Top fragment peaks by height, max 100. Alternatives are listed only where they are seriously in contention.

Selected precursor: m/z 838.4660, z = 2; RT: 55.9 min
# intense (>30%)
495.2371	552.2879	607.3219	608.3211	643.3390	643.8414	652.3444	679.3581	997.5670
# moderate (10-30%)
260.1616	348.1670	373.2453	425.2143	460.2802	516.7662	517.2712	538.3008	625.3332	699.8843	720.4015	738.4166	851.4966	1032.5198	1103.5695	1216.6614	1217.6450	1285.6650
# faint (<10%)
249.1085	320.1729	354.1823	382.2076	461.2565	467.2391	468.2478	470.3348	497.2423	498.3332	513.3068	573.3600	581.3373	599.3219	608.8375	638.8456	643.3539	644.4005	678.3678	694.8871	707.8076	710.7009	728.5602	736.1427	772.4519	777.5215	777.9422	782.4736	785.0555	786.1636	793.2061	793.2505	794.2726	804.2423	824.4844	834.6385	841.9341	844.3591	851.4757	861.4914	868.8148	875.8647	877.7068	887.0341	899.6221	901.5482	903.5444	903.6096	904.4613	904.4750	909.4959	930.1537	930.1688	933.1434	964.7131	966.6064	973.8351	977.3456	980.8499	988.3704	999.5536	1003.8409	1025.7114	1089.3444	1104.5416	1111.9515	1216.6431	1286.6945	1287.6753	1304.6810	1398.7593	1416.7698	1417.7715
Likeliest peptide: [-17.0265]-QHVFLAPQQALSLLQ [0.99]
Precursor mass error: +4.8 ppm
Backbone bonds with an ion: 10 of 14
From protein: Prothrombin (F2, P19221)
Position in protein: 25-39
Identified fragments:
679.3581 b_6
608.3211 b_5
552.2879 b_10(2+)
495.2371 b_4
643.8414 b_12-NH3(2+)
997.5670 y_9
643.3390 b_12-H2O(2+)
652.3444 b_12(2+)
260.1616 y_2
1103.5695 b_10
1032.5198 b_9
1285.6650 b_12-H2O
517.2712 b_9(2+)+i
699.8843 b_13-H2O(2+)
348.1670 b_3
516.7662 b_9(2+)
460.2802 y_4
425.2143 internal APQQ
625.3332 internal PQQALS
538.3008 internal PQQAL
373.2453 y_3
644.4005 y_6
608.8375 b_11(2+)
1398.7593 b_13-H2O
573.3600 y_5
904.4613 b_8
467.2391 a_4
320.1729 a_3
1216.6431 b_11
1416.7698 b_13
772.4519 y_7

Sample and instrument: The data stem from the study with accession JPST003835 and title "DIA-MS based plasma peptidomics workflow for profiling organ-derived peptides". The sample is from Mus musculus. Sample conditions: material: liver; extract: endogenous peptide extract. The peptides went into the measurement without being digested by a protease. Spectra were acquired on timsTOF HT.